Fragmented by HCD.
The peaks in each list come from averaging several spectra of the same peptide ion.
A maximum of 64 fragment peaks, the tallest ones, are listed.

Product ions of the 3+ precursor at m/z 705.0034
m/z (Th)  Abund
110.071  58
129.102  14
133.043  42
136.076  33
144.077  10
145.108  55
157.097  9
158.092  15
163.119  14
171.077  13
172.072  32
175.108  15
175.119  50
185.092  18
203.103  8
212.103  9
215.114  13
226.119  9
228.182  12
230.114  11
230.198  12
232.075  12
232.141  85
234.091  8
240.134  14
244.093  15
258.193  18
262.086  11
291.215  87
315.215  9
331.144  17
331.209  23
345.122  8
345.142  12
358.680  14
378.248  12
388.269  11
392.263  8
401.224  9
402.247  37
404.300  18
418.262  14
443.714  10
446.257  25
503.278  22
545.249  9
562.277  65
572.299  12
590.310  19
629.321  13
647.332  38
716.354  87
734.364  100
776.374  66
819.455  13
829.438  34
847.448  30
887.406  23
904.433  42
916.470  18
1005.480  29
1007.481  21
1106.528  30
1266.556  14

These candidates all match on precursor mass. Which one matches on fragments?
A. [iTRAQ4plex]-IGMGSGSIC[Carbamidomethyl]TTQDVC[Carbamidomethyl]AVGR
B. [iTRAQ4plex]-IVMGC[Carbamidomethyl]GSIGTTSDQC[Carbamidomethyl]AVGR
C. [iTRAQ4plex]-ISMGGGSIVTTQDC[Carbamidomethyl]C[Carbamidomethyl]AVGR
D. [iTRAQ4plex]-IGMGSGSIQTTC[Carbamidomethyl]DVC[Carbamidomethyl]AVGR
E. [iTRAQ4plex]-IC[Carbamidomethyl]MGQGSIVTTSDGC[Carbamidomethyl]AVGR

Which one? A, [iTRAQ4plex]-IGMGSGSIC[Carbamidomethyl]TTQDVC[Carbamidomethyl]AVGR.

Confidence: 0.99
Assignments: 129.102 internal VG-CO; 133.043 imm. C(cam); 145.108 cleaved tag; 157.097 internal VG; 158.092 y1-NH3; 175.108 internal TT-CO; 175.119 y1; 185.092 internal TT-H2O; 203.103 internal TT; 212.103 internal TQ-H2O; 215.114 y2-NH3; 230.114 internal TQ; 230.198 a1; 232.075 internal C[Carbamidomethyl]A; 232.141 y2; 234.091 internal C[Carbamidomethyl]T-CO; 244.093 internal QD; 258.193 b1; 262.086 internal C[Carbamidomethyl]T; 315.215 b2; 331.144 internal VC[Carbamidomethyl]A; 331.209 y3; 345.142 internal TQD; 402.247 y4; 418.262 a3; 443.714 y8-H2O^2; 446.257 b3; 503.278 b4; 545.249 y5-NH3; 562.277 y5; 572.299 b5-H2O; 590.310 b5; 629.321 b6-H2O; 647.332 b6; 716.354 b7-H2O; 734.364 b7; 776.374 y7; 819.455 a8; 829.438 b8-H2O; 847.448 b8; 887.406 y8-NH3; 904.433 y8; 1005.480 y9; 1007.481 b9; 1106.528 y10; 1266.556 y11